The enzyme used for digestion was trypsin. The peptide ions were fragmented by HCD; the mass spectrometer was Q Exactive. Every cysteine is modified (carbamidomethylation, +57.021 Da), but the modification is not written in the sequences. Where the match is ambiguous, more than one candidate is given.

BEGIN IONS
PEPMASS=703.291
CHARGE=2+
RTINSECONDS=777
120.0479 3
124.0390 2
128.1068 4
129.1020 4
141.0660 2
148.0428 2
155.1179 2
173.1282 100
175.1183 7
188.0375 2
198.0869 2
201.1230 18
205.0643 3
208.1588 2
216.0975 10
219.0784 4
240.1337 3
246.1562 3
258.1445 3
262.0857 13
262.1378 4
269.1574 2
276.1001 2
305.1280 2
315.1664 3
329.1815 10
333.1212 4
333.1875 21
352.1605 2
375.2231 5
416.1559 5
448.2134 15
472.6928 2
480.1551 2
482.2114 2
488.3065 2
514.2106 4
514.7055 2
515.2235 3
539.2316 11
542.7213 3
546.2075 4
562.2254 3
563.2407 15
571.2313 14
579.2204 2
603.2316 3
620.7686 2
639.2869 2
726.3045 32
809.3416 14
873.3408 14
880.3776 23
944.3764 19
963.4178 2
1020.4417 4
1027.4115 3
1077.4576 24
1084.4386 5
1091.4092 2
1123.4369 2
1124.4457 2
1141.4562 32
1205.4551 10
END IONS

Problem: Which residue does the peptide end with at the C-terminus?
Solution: It is arginine (R).

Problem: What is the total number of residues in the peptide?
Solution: It contains 13 residues.

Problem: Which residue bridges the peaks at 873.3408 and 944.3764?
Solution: Gap: 71.0356 | Match: alanine (A) | Residue mass: 71.0371

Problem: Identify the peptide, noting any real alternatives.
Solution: TVGGM[Oxidation]AM[Oxidation]YDDSAR
Match confidence: 0.99

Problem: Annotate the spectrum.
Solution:
y1: 175.1183
y2: 246.1562
y3: 333.1875
y4: 448.2134
y5: 563.2407
y6: 726.3045
y7: 873.3408
y8: 944.3764
y8^2+: 472.6928
y9: 1091.4092
y9^2+: 546.2075
y11: 1205.4551
y11^2+: 603.2316
b2: 201.1230
b3: 258.1445
b4: 315.1664
y7-CH4SO: 809.3416
y8-CH4SO: 880.3776
y9-CH4SO: 1027.4115
y9-CH4SO^2+: 514.2106
y10-CH4SO: 1084.4386
y11-CH4SO: 1141.4562
y11-CH4SO^2+: 571.2313
b3-H2O: 240.1337
b6-H2O: 515.2235
a2: 173.1282
int(GM[Oxidation]): 205.0643
int(M[Oxidation]A): 219.0784
int(GGM[Oxidation]): 262.0857
int(GM[Oxidation]A): 276.1001
int(GGM[Oxidation]A): 333.1212

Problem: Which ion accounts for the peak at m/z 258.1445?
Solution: The annotation at m/z 258.1445 is b3, which stands for the first 3 residues (TVG), charge 1+.

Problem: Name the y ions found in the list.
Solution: y1, y2, y3, y4, y5, y6, y7, y8, y9 and y11.

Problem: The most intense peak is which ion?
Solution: m/z 173.1282 is assigned as a2, that is, the first 2 residues (TV), charge 1+, minus CO.

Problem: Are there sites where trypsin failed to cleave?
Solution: Zero.